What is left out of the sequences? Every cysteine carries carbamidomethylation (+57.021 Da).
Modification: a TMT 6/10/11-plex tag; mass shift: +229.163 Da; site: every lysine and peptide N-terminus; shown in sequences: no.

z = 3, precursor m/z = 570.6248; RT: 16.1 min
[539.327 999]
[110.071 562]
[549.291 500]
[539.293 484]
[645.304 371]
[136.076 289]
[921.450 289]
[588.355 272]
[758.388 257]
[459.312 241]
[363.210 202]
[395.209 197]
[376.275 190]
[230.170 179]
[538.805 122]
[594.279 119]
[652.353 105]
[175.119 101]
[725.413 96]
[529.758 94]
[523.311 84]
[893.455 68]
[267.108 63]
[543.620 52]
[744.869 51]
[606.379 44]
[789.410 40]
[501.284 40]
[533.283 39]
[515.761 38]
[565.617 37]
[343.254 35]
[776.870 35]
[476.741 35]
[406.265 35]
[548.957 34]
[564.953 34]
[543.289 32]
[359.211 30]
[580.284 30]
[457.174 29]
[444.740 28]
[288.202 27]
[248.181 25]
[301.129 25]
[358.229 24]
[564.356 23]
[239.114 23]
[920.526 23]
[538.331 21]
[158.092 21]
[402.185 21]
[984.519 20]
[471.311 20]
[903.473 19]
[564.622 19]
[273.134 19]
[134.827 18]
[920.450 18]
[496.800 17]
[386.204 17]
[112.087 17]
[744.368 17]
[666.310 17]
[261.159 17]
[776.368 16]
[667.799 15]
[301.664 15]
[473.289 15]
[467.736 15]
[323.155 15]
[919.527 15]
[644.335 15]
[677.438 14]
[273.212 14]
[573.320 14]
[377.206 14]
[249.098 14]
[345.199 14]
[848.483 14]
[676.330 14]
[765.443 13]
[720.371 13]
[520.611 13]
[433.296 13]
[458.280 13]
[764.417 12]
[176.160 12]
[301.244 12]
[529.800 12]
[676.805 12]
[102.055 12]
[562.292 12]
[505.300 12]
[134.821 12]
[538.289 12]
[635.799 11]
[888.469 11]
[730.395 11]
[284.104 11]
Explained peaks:
y1 376.275
y2 523.311
y3 652.353
y4 789.410
y4++ 395.209
y5++ 476.741
y6++ 533.283
y9++ 676.330
b1 359.211
b4 645.304
b5 758.388
b6 921.450
b7++ 529.758
b8++ 594.279
b9++ 667.799
y2-CH4SO 459.312
y2-H2O 505.300
y3-CH4SO 588.355
y4-CH4SO 725.413
y4-CH4SO++ 363.210
y4-H2O++ 386.204
y5-CH4SO++ 444.740
y5-H2O++ 467.736
y6-CH4SO++ 501.284
a5 730.395
a6 893.455
parent-CH4SO+++ 549.291
parent-H2O+++ 564.622
parent-NH3+++ 564.953
imm. E 102.055
imm. H 110.071
imm. Y 136.076
cleaved tag 230.170
Matches:
#1 EGNDLYHEM[Oxidation]K (99%)
Modifications: oxidation on M9 | Calculated monoisotopic mass: 1708.8496 Da | Mass error: +1.7 ppm | Intensity explained: 60% | Cleavages seen: 7 of 9 | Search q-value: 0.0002 | Measured neutral mass: 1708.853 Da | Residues whose order the peaks leave open: G2-D4

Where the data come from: This one is from Oceanidesulfovibrio marinus. Recorded for this sample: run type: fraction series; strain: CS1; material: cells. Protease: trypsin. MS/MS on Q Exactive Plus, fragmentation by HCD.